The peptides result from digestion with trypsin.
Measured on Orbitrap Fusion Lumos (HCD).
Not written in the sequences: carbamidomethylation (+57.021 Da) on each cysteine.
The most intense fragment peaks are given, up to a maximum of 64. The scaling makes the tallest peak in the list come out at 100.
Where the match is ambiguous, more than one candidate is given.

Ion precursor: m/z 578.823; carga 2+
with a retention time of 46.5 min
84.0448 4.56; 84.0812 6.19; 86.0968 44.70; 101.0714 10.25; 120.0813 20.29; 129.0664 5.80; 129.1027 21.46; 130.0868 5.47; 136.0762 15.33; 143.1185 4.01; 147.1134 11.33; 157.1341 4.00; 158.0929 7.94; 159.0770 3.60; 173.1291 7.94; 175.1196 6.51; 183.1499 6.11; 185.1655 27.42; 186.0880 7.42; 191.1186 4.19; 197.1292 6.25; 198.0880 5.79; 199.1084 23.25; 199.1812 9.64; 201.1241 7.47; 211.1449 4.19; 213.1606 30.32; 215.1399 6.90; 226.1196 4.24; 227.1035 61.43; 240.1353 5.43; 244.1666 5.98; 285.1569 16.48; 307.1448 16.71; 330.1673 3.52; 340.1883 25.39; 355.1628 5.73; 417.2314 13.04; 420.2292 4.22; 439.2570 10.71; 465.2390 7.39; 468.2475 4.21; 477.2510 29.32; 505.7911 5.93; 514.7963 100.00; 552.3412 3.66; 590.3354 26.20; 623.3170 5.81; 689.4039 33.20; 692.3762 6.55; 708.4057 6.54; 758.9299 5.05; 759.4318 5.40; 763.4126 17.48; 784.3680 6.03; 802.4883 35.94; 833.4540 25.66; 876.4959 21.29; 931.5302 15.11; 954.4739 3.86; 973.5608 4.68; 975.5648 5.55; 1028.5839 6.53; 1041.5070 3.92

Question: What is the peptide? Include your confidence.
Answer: GAPEIVLGLCK
Match probability: 99%
Next best: none found

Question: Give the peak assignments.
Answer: imm. E-H2O at 84.0448, imm. K-NH3 at 84.0812, imm. L/I at 86.0968, a2 at 101.0714, b2 at 129.0664, y1-H2O at 129.1027, y1-NH3 at 130.0868, y1 at 147.1134, int. IV-CO at 185.1655, int. PE-CO at 199.1084, int. IV at 213.1606, b3 at 226.1196, int. PE at 227.1035, y2 at 307.1448, int. PEI at 340.1883, b4 at 355.1628, y3 at 420.2292, int. PEIV at 439.2570, b5 at 468.2475, y4 at 477.2510, y9-H2O++ at 505.7911, y9++ at 514.7963, int. PEIVL at 552.3412, y5 at 590.3354, y6 at 689.4039, y7 at 802.4883, y8 at 931.5302, y9 at 1028.5839

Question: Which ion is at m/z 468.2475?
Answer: The ion b5 gives the peak at m/z 468.2475; it corresponds to the first 5 residues (GAPEI), charge 1+.

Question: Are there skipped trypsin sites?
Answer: Missed cleavages: none.

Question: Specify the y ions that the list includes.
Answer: y1, y2, y3, y4, y5, y6, y7, y8 and y9.